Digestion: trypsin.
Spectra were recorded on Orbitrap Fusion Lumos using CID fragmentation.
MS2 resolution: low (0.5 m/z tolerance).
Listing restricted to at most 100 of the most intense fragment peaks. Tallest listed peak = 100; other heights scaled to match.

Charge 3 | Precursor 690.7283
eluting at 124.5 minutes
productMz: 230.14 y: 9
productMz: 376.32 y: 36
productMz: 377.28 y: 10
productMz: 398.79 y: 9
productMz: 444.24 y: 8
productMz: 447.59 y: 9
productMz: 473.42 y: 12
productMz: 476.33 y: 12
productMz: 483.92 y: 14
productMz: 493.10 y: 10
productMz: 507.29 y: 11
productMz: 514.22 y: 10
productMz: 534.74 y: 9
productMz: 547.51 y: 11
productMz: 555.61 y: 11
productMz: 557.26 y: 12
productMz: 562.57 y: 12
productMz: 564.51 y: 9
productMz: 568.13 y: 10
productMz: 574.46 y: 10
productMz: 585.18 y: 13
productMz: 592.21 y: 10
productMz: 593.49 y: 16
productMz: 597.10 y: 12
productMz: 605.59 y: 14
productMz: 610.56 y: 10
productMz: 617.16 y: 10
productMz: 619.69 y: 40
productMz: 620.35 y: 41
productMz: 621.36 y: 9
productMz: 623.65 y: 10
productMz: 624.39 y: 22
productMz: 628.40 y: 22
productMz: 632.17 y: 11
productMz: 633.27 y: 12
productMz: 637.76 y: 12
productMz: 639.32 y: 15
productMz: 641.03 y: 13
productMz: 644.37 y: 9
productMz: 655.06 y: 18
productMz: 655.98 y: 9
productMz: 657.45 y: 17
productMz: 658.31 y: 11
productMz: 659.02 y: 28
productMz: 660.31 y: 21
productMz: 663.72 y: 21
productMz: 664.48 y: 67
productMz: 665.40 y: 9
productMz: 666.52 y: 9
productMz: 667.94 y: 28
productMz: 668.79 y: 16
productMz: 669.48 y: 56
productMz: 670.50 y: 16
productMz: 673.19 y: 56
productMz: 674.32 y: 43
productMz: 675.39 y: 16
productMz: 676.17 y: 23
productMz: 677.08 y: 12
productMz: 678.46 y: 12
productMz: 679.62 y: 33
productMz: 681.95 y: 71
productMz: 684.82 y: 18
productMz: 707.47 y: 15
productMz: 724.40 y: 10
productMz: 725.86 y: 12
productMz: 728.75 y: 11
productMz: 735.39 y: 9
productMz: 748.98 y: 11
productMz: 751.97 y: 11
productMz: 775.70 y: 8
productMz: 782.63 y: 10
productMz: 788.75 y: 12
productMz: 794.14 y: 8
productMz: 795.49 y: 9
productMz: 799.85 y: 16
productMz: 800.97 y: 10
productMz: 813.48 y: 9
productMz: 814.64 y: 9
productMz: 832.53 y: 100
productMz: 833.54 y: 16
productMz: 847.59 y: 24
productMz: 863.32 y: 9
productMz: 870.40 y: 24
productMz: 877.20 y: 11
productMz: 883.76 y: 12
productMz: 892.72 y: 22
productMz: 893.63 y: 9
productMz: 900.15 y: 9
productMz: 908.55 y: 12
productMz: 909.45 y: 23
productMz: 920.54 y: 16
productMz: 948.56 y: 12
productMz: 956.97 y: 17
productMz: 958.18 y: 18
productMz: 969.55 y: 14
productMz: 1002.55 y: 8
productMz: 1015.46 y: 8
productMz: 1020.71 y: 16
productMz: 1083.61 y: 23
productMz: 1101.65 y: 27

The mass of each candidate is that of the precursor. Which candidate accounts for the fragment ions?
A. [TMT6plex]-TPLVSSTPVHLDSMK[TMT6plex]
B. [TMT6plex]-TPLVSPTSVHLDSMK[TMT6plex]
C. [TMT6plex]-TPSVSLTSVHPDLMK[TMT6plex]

Option C.

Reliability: near certain, 99%
Explained peaks:
376.32 → y1+
377.28 → y1+ 13C
507.29 → y2+
619.69 → b10++
620.35 → y3+
621.36 → y3+ 13C
735.39 → y4+
782.63 → b13++
832.53 → y5+
833.54 → y5+ 13C
969.55 → y6+
1002.55 → b8+
1101.65 → b9+